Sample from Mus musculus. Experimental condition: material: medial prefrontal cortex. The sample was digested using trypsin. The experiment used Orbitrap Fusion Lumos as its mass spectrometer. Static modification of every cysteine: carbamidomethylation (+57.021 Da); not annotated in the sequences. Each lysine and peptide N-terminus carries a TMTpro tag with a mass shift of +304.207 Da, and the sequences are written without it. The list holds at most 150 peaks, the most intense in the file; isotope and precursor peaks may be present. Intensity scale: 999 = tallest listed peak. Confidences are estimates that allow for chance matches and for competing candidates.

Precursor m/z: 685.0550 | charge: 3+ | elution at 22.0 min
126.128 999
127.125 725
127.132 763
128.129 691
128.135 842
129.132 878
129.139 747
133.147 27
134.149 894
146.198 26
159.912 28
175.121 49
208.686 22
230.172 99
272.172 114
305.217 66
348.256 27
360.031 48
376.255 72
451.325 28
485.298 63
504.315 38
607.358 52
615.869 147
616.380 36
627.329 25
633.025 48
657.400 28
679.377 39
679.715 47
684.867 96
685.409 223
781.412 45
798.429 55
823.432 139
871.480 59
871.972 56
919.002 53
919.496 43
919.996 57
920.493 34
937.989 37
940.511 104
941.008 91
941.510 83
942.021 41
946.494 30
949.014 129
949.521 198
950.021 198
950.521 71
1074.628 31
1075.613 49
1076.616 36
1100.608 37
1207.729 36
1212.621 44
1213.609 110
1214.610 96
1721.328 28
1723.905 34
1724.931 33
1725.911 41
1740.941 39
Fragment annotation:
| m/z | ion |
|---|---|
| 126.128 | reporter |
| 127.125 | reporter |
| 127.132 | reporter |
| 128.129 | reporter |
| 128.135 | reporter |
| 129.132 | reporter |
| 129.139 | reporter |
| 133.147 | reporter |
| 134.149 | reporter |
| 175.121 | y1 |
| 272.172 | y2 |
| 305.217 | cleaved tag |
| 348.256 | a1 |
| 376.255 | b1 |
| 485.298 | y4 |
| 504.315 | b2 |
| 607.358 | y8-NH3^2 |
| 615.869 | y8^2 |
| 679.377 | prec-NH3^3 |
| 679.715 | prec-NH3^3 iso1 |
| 798.429 | y7 |
| 823.432 | b5 |
Ranking:
1. AQFGDKPSEGRPR [high, 99%]
Modifications: only the fixed ones | Chemical formula: C77[13C]14H147N23[15N]4O26 | Mass error: +3.4 ppm | Order taken from the database: F3-D5, P7-E9, G10-R11